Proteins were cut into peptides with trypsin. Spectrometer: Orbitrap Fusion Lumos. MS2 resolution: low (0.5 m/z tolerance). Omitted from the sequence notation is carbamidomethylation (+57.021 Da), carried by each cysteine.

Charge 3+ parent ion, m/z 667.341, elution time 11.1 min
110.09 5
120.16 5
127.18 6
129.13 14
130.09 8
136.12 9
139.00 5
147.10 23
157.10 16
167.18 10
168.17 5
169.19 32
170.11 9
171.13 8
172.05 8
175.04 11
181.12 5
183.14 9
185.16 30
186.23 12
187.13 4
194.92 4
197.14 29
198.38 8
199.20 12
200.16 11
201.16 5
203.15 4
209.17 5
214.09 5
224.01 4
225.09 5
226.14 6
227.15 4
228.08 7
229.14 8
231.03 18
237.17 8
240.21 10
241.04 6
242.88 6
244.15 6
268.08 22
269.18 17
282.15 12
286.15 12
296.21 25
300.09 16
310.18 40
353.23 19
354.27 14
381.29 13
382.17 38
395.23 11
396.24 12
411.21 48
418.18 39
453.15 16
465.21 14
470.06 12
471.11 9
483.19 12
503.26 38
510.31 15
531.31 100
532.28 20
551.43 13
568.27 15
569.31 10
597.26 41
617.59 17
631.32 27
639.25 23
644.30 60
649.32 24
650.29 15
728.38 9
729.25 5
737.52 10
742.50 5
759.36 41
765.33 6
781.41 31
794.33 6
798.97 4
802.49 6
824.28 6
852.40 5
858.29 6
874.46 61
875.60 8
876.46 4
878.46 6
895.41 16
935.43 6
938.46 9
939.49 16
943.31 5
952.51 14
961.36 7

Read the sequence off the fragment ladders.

Taking the precursor at m/z 667.341 with its charge of 3+, we get a neutral mass of 1999.001 Da.

The y series is read from the C-terminus and starts from water plus a proton (19.018):
y1 147.10: +128.08 = K/Q
y2 310.18: +163.08 = Y
y3 411.21: +101.03 = T
y4 510.31: +99.10 = V
y5 597.26: +86.95 = S
y7 781.41: +184.15 = a gap, perhaps A + L/I, or P + S
y8 895.41: +114.00 = N
y9 952.51: +57.10 = G
Interval from the last y ion to the full peptide (MH+): 1047.50 = unidentified residues

Beginning at a proton (1.007), read the b ions from the N-terminus:
b? 418.18: +417.17 = unidentified residues
b? 531.31: +113.13 = L/I
b? 644.30: +112.99 = L/I
b? 759.36: +115.06 = D
b? 874.46: +115.10 = D
b? 961.36: +86.90 = S

Between the cleavages of b 961.36 and y 952.51, by the precursor mass: 87.15 = S

These singly charged ions give only part of the sequence: {417.17}LLDDSSGN{184.15}SVTY(K/Q). Mass does not tell L from I, so L stands for either.

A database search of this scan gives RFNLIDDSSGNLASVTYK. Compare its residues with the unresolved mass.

RFN accounts for the 417.17 gap (calc. 417.212).
LA accounts for the 184.15 gap (calc. 184.121).
Peptide mass: 1999.001 Da (calculated).

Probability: 99%
Ions assigned:
b4 531.31
b7 874.46
b5 644.30
y3 411.21
b6 759.36
y5 597.26
y2 310.18
b3 418.18
a4 503.26
y7 781.41
y1 147.10
b4 isotope 532.28
y8 895.41
y4 510.31
y9 952.51
a1 129.13
b2-H2O 286.15
imm Y 136.12
b7 isotope 875.60
b8 961.36
y9-NH3 935.43
y8-NH3 878.46
imm F 120.16